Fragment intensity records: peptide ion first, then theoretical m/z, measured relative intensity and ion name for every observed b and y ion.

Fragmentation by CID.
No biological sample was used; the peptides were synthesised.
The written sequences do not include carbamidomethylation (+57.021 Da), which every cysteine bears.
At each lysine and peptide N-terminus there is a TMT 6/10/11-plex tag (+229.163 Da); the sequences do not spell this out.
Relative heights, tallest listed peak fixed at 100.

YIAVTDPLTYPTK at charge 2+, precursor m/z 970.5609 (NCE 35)
376.276: 6 (y(1))
393.234: 11 (b(1))
477.323: 2 (y(2))
506.318: 15 (b(2))
574.376: 42 (y(3))
577.355: 24 (b(3))
676.423: 23 (b(4))
737.440: 17 (y(4))
777.471: 11 (b(5))
838.487: 9 (y(5))
892.498: 100 (b(6))
951.571: 2 (y(6))
1048.624: 90 (y(7))
1102.635: 6 (b(8))
1163.651: 9 (y(8))
1203.682: 5 (b(9))
1264.699: 17 (y(9))
1363.767: 7 (y(10))
1366.746: 4 (b(10))
1434.804: 8 (y(11))
1547.888: 4 (y(12))

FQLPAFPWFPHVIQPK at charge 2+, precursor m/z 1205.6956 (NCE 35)
376.276: 8 (y(1))
377.239: 10 (b(1))
473.328: 61 (y(2))
505.297: 48 (b(2))
601.387: 13 (y(3))
618.381: 68 (b(3))
714.471: 23 (y(4))
715.434: 12 (b(4))
739.430: 5 (y(10)^2+)
786.471: 39 (b(5))
799.430: 10 (b(11)^2+)
812.964: 2 (y(11)^2+)
813.540: 12 (y(5))
848.964: 11 (b(12)^2+)
897.009: 7 (y(13)^2+)
905.506: 43 (b(13)^2+)
933.540: 100 (b(6))
950.598: 12 (y(6))
953.551: 3 (y(14)^2+)
969.535: 7 (b(14)^2+)
1017.580: 2 (y(15)^2+)
1030.592: 6 (b(7))
1047.651: 82 (y(7))
1194.720: 2 (y(8))
1216.672: 15 (b(8))
1363.740: 49 (b(9))
1380.799: 5 (y(9))
1460.793: 4 (b(10))
1477.852: 98 (y(10))
1597.852: 10 (b(11))
1624.920: 12 (y(11))
1695.957: 4 (y(12))
1696.920: 19 (b(12))
1793.010: 60 (y(13))
1810.004: 20 (b(13))
1906.094: 5 (y(14))
1938.063: 32 (b(14))

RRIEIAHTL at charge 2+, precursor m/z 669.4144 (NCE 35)
370.208: 19 (y(3))
386.271: 12 (b(1))
392.753: 25 (b(4)^2+)
441.246: 12 (y(4))
449.295: 6 (b(5)^2+)
476.782: 19 (y(8)^2+)
484.814: 16 (b(6)^2+)
542.372: 12 (b(2))
553.343: 100 (b(7)^2+)
554.330: 44 (y(5))
603.867: 78 (b(8)^2+)
683.372: 6 (y(6))
784.499: 31 (b(4))
796.456: 9 (y(7))
897.583: 9 (b(5))
952.557: 31 (y(8))
968.620: 12 (b(6))

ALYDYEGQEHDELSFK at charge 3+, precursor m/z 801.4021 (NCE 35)
301.207: 5 (b(1))
376.276: 24 (y(1))
414.291: 11 (b(2))
523.344: 44 (y(2))
552.798: 31 (y(7)^2+)
577.355: 9 (b(3))
610.376: 94 (y(3))
617.319: 3 (y(8)^2+)
681.349: 4 (y(9)^2+)
692.382: 74 (b(4))
709.859: 38 (y(10)^2+)
718.338: 34 (b(10)^2+)
723.460: 60 (y(4))
774.381: 28 (y(11)^2+)
775.852: 100 (b(11)^2+)
840.373: 98 (b(12)^2+)
852.503: 44 (y(5))
855.445: 47 (b(5))
896.915: 65 (b(13)^2+)
913.426: 4 (y(13)^2+)
940.431: 17 (b(14)^2+)
967.530: 58 (y(6))
984.488: 45 (b(6))
994.957: 6 (y(14)^2+)
1013.965: 10 (b(15)^2+)
1041.509: 11 (b(7))
1051.499: 8 (y(15)^2+)
1104.589: 20 (y(7))
1169.568: 17 (b(8))
1233.631: 5 (y(8))
1298.610: 28 (b(9))
1418.711: 1 (y(10))

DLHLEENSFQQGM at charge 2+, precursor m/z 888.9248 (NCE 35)
335.138: 4 (y(3))
345.197: 8 (b(1))
458.281: 5 (b(2))
463.197: 3 (y(4))
483.758: 2 (b(6)^2+)
540.780: 8 (b(7)^2+)
584.296: 10 (b(8)^2+)
595.340: 15 (b(3))
610.265: 3 (y(5))
657.830: 4 (b(9)^2+)
697.297: 2 (y(6))
708.424: 24 (b(4))
716.830: 2 (y(12)^2+)
721.859: 64 (b(10)^2+)
785.889: 100 (b(11)^2+)
811.340: 5 (y(7))
814.399: 65 (b(12)^2+)
837.467: 24 (b(5))
940.383: 4 (y(8))
966.509: 22 (b(6))
1069.426: 6 (y(9))
1080.552: 19 (b(7))
1167.584: 12 (b(8))
1182.510: 5 (y(10))
1314.653: 21 (b(9))
1319.568: 3 (y(11))
1432.653: 5 (y(12))
1442.711: 24 (b(10))

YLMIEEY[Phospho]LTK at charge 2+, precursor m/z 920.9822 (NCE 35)
376.276: 100 (y(1))
393.234: 2 (b(1))
477.323: 12 (y(2))
506.318: 2 (b(2))
546.265: 4 (y(6)^2+)
590.407: 8 (y(3))
602.807: 17 (y(7)^2+)
637.358: 20 (b(3))
724.869: 5 (y(9)^2+)
750.442: 14 (b(4))
833.437: 18 (y(4))
879.485: 54 (b(5))
962.480: 8 (y(5))
1008.527: 10 (b(6))
1091.522: 4 (y(6))
1204.606: 20 (y(7))
1251.557: 6 (b(7))
1335.647: 2 (y(8))
1364.641: 5 (b(8))
1448.731: 3 (y(9))
1465.689: 14 (b(9))